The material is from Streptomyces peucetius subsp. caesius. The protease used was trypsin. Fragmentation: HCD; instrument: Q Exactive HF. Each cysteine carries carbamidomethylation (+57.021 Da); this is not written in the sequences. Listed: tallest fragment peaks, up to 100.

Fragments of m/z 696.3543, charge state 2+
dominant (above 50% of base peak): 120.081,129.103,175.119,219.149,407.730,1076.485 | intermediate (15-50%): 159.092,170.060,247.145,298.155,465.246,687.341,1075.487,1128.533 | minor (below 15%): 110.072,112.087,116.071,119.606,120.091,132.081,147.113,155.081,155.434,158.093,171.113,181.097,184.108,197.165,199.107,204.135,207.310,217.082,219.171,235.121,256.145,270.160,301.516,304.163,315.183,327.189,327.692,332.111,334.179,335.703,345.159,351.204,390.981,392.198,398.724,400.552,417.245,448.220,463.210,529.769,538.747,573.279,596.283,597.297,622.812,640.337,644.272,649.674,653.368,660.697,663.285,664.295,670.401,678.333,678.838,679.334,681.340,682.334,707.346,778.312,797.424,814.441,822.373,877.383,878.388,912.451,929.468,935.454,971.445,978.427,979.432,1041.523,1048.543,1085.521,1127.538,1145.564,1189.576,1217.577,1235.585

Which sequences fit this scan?
FVSEDGSPRLER
Match confidence: firm

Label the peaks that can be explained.
immonium R-NH3 (112.087) | immonium F (120.081) | y1-NH3 (158.093) | y1 (175.119) | int. SE (217.082) | a2 (219.149) | b2 (247.145) | y2 (304.163) | int. SED (332.111) | b3 (334.179) | y7-H2O²⁺ (398.724) | y7²⁺ (407.730) | y3 (417.245) | b4 (463.210) | y8²⁺ (465.246) | y9²⁺ (529.769) | y10²⁺ (573.279) | y11²⁺ (622.812) | y5-NH3 (653.368) | y5 (670.401) | precursor-H2O²⁺ (687.341) | y7-NH3 (797.424) | y7 (814.441) | y8-NH3 (912.451) | y8 (929.468) | y10-H2O (1127.538) | y10-NH3 (1128.533) | y10 (1145.564) | b11 (1217.577)